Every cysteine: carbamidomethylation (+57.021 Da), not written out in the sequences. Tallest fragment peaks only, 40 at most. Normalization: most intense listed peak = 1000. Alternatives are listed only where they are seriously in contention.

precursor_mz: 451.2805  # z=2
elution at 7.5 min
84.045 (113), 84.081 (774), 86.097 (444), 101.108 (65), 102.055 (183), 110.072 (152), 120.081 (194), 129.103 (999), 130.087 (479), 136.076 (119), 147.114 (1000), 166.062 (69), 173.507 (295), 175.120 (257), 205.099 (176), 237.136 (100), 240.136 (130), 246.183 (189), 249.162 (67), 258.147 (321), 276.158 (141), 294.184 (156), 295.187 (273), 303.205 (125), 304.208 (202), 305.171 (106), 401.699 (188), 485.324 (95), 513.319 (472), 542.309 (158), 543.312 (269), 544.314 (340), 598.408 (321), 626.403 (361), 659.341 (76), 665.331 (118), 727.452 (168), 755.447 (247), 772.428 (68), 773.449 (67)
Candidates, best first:
* KQQKLEK [75%]
* RIATAIEK [10%]
* anything else [15%]
Another sequence also explains some of the peaks.
Peak labels (top candidate): Imm-E-H2O at 84.045 | Imm-K-NH3 at 84.081 | Imm-L/I at 86.097 | a1 at 101.108 | Imm-E at 102.055 | y1-H2O at 129.103 | y1-NH3 at 130.087 | y1 at 147.114 | b2-NH3 at 240.136 | y2-H2O at 258.147 | y2 at 276.158 | a4 at 485.324 | b4 at 513.319 | a5 at 598.408 | b5 at 626.403 | a6 at 727.452 | b6 at 755.447

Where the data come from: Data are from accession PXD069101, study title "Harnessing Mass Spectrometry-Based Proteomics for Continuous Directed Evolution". The sample was obtained from Saccharomyces cerevisiae. The sample: method: nano C18 LC, Orbitrap Fusion DDA, label-free. The protein sample was treated with trypsin for digestion. Note that fragmentation was by HCD.